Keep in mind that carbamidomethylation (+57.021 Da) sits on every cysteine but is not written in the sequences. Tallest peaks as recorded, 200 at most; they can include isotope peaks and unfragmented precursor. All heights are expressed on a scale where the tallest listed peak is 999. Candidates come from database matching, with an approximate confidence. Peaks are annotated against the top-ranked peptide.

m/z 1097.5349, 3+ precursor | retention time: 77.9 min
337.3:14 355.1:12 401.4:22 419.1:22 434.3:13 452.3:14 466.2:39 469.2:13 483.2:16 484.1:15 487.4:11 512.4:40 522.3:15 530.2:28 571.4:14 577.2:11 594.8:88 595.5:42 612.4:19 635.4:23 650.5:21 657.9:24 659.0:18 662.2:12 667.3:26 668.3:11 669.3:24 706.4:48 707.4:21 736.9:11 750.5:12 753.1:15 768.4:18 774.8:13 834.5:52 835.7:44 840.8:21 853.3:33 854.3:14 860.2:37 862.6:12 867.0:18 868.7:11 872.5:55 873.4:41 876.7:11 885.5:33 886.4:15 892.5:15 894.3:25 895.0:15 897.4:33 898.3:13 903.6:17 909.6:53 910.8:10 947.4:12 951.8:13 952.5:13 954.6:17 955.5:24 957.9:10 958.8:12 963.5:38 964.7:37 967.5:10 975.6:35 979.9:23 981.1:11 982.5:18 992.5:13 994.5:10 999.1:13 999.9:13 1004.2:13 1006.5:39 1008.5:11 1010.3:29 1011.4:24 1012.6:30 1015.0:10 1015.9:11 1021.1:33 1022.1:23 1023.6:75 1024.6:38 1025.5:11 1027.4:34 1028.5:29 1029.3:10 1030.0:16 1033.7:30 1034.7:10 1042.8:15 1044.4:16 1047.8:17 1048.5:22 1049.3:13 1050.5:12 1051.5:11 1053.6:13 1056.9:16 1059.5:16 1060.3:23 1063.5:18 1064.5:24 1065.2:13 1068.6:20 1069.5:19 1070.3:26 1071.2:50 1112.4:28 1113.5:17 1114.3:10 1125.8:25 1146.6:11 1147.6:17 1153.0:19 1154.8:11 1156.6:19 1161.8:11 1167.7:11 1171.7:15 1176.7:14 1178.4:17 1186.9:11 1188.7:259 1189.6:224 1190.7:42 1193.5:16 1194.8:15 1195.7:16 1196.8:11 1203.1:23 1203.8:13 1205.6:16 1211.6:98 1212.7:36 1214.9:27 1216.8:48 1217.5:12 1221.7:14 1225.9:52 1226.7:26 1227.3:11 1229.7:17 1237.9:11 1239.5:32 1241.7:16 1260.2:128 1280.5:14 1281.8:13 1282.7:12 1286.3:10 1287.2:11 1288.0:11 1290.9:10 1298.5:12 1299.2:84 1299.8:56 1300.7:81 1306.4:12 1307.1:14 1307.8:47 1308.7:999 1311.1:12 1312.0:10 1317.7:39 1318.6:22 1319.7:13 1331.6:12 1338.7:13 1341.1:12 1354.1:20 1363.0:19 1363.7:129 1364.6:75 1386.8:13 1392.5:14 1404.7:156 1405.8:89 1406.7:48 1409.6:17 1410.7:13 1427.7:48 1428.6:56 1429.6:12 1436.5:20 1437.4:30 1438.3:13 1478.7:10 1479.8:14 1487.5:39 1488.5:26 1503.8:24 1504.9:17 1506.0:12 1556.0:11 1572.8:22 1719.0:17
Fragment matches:
- 635.4: y5
- 706.4: y6 +A
- 834.5: y7 +K
- 963.5: y8 +E
- 1188.7: y10 +PQ
- 594.8: y10^2
- 1317.7: y11 +E
- 1404.7: y12 +S
- 1503.8: y13 +V
- 860.2: y15^2 +NT
- 1487.5: y26^2
- 419.1: b3 +(+42.01)-M(+15.99)QT
- 1572.8: b13
- 894.3: b15^2 +NT
- 1300.7: y11-NH3
- 1299.2: y23-H2O^2
- 853.3: b7-NH3
- 707.4: y6 iso1
- 854.3: b7-NH3 iso1
- 1189.6: y10 iso1
- 1318.6: y11 iso1
- 1405.8: y12 iso1
- 1504.9: y13 iso1
Rank 1: (+42.01)-M(+15.99)QTEQPPKESQTENTVSEPQEKALRTVF, 90%
Calculated monoisotopic mass: 3289.5773 Da
Error: +1.7 ppm
Intensity explained: 23%
Order taken from the database: M1-Q2, E4-E13, N14-T15, P19-Q20, L24-F28

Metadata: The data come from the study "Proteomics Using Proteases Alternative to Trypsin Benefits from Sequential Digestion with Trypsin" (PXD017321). Sample: Schizosaccharomyces pombe OY26. Sample conditions: strain: oy26; material: whole cell lysate; extract: in-gel digest with AspN. Proteins were subjected to digestion with Asp-N. Fragmentation was carried out by CID, with LTQ Orbitrap Elite as the instrument. Fragment m/z values are accurate only to about 0.5.